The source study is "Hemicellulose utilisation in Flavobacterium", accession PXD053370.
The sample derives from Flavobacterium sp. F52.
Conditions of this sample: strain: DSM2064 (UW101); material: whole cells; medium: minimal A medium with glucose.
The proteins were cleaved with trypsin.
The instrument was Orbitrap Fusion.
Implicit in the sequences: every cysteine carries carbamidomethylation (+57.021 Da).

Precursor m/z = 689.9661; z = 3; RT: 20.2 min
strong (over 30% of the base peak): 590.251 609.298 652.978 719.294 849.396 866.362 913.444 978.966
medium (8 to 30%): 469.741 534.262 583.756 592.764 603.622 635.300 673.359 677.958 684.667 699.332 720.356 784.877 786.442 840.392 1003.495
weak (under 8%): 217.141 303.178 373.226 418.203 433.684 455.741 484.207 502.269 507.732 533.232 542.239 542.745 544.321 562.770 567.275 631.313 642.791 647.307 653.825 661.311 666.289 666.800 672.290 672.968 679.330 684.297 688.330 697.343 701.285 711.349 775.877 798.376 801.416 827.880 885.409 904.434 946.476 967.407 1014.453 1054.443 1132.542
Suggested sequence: IDRYYSSESTFEGDNER
Estimated confidence: very high
Chemical formula: C87H126N24O35 | Error: -2.5 ppm | Backbone bonds with an ion: 10 of 16 | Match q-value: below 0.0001 | Order taken from the database: I1-Y5, N15-R17
What each peak is:
mz,ion
719.294,y_6
590.251,y_5
866.362,y_7
592.764,b_10-18^2
1014.453,b_8
433.684,y_7^2
798.376,b_6
885.409,b_7
542.745,b_9-18^2+i
711.349,b_5
542.239,b_9-18^2
507.732,b_8^2
967.407,y_8
418.203,y_3
1054.443,y_9
701.285,y_6-18
533.232,y_4
484.207,y_8^2
684.297,precursor-17^3
Further peaks fit a co-eluting peptide: IMKEEGIHEGCIEQIQR (3+, m/z 690.67): y_2 303.178, b_3 373.226, b_4 502.269, y_4 544.321, b_5 631.313, y_5 673.359, b_6 688.330, y_6 786.442, b_7 801.416, y_7 946.476, y_8 1003.495, y_9 1132.542